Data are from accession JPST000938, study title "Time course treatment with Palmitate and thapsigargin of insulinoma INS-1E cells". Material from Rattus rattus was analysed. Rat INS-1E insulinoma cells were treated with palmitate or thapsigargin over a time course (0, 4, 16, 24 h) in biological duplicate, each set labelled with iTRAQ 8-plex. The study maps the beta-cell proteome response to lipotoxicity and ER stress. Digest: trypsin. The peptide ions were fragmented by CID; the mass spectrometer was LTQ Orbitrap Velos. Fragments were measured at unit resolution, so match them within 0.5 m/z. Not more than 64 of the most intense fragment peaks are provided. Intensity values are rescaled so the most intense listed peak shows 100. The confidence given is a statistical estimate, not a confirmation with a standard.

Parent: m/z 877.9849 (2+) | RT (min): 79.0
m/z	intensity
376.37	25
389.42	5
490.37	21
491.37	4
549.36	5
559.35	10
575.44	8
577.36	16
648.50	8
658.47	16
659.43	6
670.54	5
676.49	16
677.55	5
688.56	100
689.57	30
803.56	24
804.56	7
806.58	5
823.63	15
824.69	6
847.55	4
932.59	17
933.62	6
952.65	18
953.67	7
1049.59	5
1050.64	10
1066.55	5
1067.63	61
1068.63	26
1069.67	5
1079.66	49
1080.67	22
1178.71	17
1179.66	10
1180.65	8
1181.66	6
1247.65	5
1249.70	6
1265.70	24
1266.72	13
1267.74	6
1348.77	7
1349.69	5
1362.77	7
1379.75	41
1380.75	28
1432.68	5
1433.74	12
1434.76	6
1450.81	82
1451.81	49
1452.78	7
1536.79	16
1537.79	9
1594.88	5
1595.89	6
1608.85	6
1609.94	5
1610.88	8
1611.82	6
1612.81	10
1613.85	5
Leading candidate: [+304.2054]-ANSVFEDLSVTLR - very high
Mods: an iTRAQ 8-plex tag on the N-terminus; Elemental formula: C70[13C]7H127N20[15N]O25; Precursor error: +2.0 ppm; Share of listed intensity explained: 85%; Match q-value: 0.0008; Source protein: Renin receptor (Atp6ap2, Q6AXS4); Residues the ladder does not order: T11-R13
Peak annotations: 688.56 y_6 | 1450.81 b_11-NH3 | 1067.63 b_7 | 1451.81 b_11-NH3 isotope | 1079.66 y_9 | 1379.75 y_12 | 689.57 y_6 isotope | 1380.75 y_12 isotope | 1068.63 b_7 isotope | 376.37 b_1 | 803.56 y_7 | 1265.70 y_11 | 1080.67 y_9 isotope | 490.37 b_2 | 952.65 b_6 | 1178.71 y_10 | 932.59 y_8 | 658.47 b_4-H2O | 577.36 b_3 | 676.49 b_4 | 823.63 b_5 | 1266.72 y_11 isotope | 559.35 b_3-H2O | 1179.66 y_10 isotope | 1050.64 b_7-NH3 | 648.50 a_4 | 575.44 y_5 | 953.67 b_6 isotope | 1362.77 y_12-NH3 | 804.56 y_7 isotope | 1348.77 b_10-H2O | 1267.74 b_9 | 933.62 y_8 isotope | 1249.70 b_9-H2O | 824.69 b_5 isotope | 670.54 y_6-H2O | 389.42 y_3 | 677.55 b_4 isotope | 1049.59 b_7-H2O | 806.58 b_5-NH3 | 1247.65 y_11-H2O | 549.36 a_3 | 491.37 b_2 isotope